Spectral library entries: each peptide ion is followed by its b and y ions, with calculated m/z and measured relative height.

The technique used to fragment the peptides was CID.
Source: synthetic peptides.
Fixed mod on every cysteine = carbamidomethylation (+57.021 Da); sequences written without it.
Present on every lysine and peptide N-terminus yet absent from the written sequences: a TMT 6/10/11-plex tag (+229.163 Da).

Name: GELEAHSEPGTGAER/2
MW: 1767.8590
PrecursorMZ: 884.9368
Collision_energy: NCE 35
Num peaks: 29
287.192 2 b(1)+
416.234 17 b(2)+
432.220 3 y(4)+
529.318 11 b(3)+
533.268 3 y(5)+
541.769 2 b(8)++
590.289 1 y(6)+
618.807 1 b(10)++
658.361 44 b(4)+
669.330 4 b(11)++
677.323 1 y(13)++
687.342 100 y(7)+
697.841 2 b(12)++
729.398 29 b(5)+
733.360 2 b(13)++
741.845 1 y(14)++
797.881 5 b(14)++
816.385 9 y(8)+
866.457 40 b(6)+
903.417 22 y(9)+
953.489 14 b(7)+
1040.476 22 y(10)+
1082.532 64 b(8)+
1111.513 29 y(11)+
1236.606 1 b(10)+
1240.555 7 y(12)+
1353.639 13 y(13)+
1482.682 2 y(14)+
1594.755 10 b(14)+

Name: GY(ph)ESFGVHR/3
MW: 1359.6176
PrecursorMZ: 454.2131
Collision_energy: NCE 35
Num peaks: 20
156.593 6 y(2)++
175.119 17 y(1)+
206.127 4 y(3)++
234.638 32 y(4)++
287.192 1 b(1)+
308.172 37 y(5)++
312.178 33 y(2)+
351.688 21 y(6)++
411.246 20 y(3)+
416.209 3 y(7)++
468.268 100 y(4)+
530.221 14 b(2)+
593.760 19 b(8)++
615.336 10 y(5)+
659.264 22 b(3)+
702.368 2 y(6)+
746.296 35 b(4)+
893.364 6 b(5)+
950.386 6 b(6)+
1049.454 5 b(7)+

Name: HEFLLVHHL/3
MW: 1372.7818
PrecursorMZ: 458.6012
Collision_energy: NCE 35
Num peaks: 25
184.118 2 b(1)++
248.639 22 b(2)++
253.148 6 y(4)++
269.161 25 y(2)+
309.690 19 y(5)++
322.174 76 b(3)++
366.232 22 y(6)++
367.229 27 b(1)+
378.716 100 b(4)++
406.220 40 y(3)+
435.258 55 b(5)++
439.766 35 y(7)++
484.792 4 b(6)++
496.272 34 b(2)+
504.287 9 y(8)++
505.288 69 y(4)+
553.321 51 b(7)++
618.372 78 y(5)+
621.851 38 b(8)++
643.340 48 b(3)+
731.456 31 y(6)+
756.424 37 b(4)+
869.508 6 b(5)+
878.525 3 y(7)+
968.577 7 b(6)+

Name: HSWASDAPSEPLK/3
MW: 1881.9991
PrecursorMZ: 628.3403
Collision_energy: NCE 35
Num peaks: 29
293.710 15 y(3)++
356.192 2 b(4)++
367.229 3 b(1)+
376.276 17 y(1)+
399.708 4 b(5)++
450.274 76 y(6)++
454.261 2 b(2)+
457.222 19 b(6)++
485.792 10 y(7)++
489.360 7 y(2)+
492.740 30 b(7)++
541.267 10 b(8)++
543.306 3 y(8)++
584.783 17 b(9)++
586.413 100 y(3)+
640.340 36 b(3)+
649.304 91 b(10)++
697.831 2 b(11)++
711.378 4 b(4)+
715.455 11 y(4)+
754.373 12 b(12)++
758.896 2 y(12)++
798.410 3 b(5)+
802.487 9 y(5)+
899.540 17 y(6)+
913.437 9 b(6)+
970.577 3 y(7)+
984.474 53 b(7)+
1297.601 5 b(10)+